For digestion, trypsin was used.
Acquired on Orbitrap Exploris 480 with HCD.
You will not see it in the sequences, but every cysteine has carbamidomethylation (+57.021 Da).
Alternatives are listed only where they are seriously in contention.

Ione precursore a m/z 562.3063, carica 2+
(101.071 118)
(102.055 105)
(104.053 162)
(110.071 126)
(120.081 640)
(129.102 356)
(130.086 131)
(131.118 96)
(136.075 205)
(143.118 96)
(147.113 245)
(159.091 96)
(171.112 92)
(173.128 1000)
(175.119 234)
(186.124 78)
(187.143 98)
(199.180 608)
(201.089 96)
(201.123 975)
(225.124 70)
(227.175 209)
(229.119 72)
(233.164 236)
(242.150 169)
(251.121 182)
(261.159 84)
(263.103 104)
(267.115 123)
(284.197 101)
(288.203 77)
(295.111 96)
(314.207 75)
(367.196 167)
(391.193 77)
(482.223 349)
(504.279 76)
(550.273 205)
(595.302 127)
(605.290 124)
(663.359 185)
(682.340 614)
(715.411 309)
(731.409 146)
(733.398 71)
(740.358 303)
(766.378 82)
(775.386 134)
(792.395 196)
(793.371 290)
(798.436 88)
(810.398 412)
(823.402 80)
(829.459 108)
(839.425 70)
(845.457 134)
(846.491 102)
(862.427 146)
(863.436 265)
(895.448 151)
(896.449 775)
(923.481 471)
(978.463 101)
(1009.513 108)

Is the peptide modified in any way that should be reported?
The answer is yes: deamidation on N7.

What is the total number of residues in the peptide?
Residue count: 10.

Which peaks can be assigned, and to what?
ion	m/z
immonium Q	101.071
y1-18	129.102
y1-17	130.086
immonium Y	136.075
y1	147.113
a2	173.128
b2	201.123
b3	314.207
y3	367.196
y4	482.223
y5	595.302
y6	682.340
y7-18	792.395
y7-17	793.371
y7	810.398
y8	923.481

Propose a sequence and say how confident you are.
SLLQSLN(+0.98)GYK (confidence 0.99)

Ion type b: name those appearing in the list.
b2 and b3.

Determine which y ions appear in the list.
y1, y3, y4, y5, y6, y7 and y8.

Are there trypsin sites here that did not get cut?
No site was missed.